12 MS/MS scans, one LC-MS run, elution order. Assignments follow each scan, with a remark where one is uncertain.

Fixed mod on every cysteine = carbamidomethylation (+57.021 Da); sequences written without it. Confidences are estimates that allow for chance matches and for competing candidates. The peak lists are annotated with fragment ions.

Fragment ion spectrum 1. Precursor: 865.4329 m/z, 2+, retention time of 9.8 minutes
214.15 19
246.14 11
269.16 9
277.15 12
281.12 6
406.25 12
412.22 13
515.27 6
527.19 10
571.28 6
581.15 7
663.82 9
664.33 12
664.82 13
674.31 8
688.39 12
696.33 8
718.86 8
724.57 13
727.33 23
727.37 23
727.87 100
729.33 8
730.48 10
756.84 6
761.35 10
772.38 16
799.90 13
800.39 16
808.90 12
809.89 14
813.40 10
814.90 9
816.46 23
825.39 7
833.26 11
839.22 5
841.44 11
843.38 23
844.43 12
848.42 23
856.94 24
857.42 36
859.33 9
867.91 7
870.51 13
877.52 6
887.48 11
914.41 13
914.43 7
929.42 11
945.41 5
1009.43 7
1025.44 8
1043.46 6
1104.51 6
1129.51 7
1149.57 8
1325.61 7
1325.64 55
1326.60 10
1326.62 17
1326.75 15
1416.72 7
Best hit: no peptide assigned

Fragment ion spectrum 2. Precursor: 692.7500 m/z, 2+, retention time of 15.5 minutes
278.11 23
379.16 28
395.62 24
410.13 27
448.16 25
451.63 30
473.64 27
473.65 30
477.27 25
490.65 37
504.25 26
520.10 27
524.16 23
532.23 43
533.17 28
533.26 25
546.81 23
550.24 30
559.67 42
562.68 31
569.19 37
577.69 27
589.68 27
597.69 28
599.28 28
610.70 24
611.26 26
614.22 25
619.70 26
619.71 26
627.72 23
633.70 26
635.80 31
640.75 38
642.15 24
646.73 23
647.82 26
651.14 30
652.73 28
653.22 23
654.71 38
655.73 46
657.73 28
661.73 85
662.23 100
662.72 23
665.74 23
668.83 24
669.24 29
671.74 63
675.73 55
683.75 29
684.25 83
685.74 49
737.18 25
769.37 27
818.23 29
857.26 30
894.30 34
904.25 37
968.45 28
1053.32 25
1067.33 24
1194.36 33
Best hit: unknown

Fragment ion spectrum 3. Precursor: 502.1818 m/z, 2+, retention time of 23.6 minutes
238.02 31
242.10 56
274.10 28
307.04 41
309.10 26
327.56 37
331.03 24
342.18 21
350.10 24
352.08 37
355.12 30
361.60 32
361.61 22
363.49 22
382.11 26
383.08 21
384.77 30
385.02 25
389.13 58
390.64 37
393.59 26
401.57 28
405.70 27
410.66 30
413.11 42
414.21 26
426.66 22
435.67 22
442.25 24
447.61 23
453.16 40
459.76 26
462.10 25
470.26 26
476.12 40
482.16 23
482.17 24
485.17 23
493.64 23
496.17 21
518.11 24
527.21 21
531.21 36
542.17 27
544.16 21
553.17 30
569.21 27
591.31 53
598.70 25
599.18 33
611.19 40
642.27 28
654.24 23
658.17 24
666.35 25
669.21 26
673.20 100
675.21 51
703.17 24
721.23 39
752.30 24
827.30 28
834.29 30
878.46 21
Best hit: not identified

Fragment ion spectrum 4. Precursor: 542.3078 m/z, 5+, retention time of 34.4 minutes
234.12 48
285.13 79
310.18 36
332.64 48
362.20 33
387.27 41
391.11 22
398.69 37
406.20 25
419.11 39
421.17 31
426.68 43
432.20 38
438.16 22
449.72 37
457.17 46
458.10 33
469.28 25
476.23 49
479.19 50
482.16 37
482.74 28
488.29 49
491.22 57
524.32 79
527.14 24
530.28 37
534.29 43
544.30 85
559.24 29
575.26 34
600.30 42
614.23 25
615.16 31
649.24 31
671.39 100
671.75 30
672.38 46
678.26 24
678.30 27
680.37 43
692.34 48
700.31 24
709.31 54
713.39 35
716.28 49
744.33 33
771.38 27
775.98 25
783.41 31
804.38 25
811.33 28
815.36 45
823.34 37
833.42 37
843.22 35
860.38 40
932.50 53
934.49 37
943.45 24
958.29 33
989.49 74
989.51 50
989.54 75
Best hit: unidentified

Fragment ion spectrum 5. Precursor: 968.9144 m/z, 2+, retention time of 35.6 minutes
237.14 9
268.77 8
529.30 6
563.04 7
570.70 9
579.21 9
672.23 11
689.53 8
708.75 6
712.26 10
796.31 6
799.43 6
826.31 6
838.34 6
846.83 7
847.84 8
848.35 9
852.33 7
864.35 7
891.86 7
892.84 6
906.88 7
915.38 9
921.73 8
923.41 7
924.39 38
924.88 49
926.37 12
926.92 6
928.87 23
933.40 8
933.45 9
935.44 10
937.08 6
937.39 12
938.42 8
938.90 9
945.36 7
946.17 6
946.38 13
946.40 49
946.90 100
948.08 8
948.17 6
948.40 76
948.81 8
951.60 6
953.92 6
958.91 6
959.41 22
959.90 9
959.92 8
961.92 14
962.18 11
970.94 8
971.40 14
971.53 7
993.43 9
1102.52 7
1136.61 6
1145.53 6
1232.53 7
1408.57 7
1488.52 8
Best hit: unassigned

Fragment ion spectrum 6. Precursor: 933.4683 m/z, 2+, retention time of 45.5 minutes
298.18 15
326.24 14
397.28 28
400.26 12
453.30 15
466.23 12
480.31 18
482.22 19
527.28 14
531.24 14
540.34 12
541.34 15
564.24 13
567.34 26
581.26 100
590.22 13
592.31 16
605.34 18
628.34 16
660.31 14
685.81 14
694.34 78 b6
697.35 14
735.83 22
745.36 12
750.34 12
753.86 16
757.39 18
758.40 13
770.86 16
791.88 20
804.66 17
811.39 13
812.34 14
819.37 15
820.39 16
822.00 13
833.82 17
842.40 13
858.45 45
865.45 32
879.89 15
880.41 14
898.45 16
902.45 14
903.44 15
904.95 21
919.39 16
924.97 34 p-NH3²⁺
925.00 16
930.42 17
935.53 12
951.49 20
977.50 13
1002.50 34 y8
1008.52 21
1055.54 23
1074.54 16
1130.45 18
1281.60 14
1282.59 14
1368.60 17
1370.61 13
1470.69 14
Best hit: NTTYITLGTMQPQEIR
Conf.: low
Also possible: TTPKLGDRASHGQSSPAR (very low)
The fragments do not clearly separate these candidates.

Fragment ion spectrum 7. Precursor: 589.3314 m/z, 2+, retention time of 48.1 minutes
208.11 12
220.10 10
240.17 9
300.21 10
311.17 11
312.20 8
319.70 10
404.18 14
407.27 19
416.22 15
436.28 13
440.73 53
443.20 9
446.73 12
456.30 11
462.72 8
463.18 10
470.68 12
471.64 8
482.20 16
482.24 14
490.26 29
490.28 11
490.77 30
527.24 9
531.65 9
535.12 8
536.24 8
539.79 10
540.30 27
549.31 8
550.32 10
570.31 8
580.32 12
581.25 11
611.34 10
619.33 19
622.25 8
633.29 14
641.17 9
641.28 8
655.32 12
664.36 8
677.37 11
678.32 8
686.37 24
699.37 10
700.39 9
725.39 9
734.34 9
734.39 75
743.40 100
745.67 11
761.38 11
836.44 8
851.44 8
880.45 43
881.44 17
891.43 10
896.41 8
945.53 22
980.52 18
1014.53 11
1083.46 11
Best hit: no confident match

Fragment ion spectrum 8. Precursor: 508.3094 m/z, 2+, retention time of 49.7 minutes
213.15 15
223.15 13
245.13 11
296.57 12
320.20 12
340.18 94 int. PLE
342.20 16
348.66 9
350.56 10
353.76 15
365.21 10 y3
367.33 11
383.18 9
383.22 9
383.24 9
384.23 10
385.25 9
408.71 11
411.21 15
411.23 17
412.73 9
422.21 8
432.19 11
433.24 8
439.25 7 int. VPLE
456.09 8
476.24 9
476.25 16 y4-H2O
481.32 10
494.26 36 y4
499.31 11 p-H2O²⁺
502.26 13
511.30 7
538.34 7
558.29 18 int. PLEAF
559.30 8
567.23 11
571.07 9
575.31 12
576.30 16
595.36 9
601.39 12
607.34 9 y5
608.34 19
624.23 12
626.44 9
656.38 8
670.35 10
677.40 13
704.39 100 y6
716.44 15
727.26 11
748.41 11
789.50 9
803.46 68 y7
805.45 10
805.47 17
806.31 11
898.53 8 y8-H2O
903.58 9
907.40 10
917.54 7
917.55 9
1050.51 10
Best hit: VIVPLEAFK
Conf.: high

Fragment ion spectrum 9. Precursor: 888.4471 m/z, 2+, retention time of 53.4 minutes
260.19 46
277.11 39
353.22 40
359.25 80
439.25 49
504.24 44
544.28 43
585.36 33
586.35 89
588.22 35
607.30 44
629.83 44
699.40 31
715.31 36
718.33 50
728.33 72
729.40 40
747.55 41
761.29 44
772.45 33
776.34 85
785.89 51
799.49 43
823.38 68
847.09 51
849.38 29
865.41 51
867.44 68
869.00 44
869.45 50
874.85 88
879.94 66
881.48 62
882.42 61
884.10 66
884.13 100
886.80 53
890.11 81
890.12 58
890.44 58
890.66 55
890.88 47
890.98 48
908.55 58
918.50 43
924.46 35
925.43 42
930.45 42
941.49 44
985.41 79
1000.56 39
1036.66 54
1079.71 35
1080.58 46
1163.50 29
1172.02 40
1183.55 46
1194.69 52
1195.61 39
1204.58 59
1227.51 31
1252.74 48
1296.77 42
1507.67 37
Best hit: no confident match

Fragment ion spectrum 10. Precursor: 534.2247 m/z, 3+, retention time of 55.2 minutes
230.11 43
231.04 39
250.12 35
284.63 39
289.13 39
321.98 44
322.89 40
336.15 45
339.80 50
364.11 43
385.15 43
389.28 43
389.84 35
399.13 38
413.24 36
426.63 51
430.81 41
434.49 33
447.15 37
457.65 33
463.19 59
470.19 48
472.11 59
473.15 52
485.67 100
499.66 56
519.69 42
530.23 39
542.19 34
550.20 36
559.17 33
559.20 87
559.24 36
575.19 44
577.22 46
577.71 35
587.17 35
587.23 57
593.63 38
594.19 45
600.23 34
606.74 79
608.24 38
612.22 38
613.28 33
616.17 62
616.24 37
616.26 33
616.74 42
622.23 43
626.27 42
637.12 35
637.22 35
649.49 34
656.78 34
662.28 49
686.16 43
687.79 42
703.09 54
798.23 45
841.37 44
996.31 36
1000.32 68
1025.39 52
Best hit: no confident match

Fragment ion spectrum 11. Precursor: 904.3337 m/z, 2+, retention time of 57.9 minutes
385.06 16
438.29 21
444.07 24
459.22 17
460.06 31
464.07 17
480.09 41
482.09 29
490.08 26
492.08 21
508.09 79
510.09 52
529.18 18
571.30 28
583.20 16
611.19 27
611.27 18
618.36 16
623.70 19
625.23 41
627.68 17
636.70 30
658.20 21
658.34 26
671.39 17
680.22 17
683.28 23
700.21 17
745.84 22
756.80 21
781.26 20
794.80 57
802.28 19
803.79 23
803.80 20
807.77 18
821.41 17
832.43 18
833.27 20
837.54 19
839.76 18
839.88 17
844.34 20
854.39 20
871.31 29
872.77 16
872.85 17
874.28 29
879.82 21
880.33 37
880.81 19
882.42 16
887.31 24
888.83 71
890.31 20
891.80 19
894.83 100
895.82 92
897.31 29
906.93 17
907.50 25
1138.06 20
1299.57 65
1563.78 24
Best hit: unknown

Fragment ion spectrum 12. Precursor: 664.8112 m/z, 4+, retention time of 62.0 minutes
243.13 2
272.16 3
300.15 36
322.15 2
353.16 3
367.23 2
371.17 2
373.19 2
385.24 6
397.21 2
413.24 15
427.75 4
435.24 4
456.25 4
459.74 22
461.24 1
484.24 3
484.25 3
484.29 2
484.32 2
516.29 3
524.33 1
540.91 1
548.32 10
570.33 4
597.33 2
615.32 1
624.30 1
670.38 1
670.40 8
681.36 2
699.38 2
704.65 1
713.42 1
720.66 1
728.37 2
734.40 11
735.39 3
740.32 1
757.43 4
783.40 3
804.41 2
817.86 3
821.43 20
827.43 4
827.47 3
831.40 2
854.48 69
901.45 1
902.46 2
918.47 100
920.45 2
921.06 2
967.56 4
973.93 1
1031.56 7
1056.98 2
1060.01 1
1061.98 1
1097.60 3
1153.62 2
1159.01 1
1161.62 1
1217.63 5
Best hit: unknown

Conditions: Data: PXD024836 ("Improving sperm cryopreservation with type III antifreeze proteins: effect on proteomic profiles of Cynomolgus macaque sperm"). Experimental condition: organism: Macaca fascicularis; material: sperm. The proteins were cleaved with trypsin. Which instrument? timsTOF Pro.